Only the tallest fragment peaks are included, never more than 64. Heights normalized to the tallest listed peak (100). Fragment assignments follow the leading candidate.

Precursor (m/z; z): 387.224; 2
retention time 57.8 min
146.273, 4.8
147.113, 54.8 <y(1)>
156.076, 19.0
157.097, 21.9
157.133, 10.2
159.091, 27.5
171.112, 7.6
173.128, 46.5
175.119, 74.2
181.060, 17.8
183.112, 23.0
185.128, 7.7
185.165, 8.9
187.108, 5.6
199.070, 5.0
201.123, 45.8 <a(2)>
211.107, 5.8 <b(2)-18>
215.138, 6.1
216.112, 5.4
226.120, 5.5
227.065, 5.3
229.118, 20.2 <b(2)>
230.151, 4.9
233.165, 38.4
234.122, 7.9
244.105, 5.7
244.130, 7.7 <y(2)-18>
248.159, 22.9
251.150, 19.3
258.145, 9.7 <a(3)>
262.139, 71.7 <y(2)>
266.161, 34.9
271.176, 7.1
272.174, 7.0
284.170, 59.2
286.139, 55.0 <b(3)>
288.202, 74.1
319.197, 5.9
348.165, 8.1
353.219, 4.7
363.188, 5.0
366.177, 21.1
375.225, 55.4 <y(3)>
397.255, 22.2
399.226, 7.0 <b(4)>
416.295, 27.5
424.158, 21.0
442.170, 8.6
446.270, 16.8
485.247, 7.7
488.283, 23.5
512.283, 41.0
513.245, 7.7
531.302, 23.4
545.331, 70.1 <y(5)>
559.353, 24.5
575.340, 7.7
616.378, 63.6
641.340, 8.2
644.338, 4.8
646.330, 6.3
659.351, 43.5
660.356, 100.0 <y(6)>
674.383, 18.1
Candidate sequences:
#1 IDGIIDK [weak]
#2 LDGILDK [weak]
Neutral mass: 772.433 Da

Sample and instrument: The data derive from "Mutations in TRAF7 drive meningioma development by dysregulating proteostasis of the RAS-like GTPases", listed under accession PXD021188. Material from Homo sapiens was analysed. The sample: material: primary meningeal cells; extract: tryptic digest, total proteome. Cleavage enzyme: trypsin. The instrument in this experiment was Q Exactive HF.